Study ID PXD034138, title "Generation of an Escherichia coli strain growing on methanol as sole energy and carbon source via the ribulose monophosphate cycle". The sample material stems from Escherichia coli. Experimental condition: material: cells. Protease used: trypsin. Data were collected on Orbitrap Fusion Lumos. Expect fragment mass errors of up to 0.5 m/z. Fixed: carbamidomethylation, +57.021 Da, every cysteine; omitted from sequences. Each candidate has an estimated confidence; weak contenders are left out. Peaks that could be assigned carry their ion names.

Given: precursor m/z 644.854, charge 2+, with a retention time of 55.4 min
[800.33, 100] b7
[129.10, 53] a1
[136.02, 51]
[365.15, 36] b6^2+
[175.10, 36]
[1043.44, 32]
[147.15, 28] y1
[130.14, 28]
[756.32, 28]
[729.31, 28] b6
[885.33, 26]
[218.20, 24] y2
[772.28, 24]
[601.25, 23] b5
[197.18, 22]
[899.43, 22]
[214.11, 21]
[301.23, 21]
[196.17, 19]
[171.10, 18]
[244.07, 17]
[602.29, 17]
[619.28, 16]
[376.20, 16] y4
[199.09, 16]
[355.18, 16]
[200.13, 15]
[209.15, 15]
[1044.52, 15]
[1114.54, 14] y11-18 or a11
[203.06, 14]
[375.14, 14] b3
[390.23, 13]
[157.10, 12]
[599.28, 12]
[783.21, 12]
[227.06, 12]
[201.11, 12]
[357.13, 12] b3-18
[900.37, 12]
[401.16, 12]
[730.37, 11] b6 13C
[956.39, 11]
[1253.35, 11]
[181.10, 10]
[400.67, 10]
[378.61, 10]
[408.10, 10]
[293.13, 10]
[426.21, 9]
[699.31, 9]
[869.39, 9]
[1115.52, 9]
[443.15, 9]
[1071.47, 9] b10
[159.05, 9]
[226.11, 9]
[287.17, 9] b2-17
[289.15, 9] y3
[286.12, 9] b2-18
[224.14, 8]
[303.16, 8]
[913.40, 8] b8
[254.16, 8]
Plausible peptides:
1) RFAPEQAISAAK (confident)
Mods: none
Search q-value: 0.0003
Source protein: HTH-type transcriptional repressor BdcR (bdcR, P39334)
Species: Escherichia coli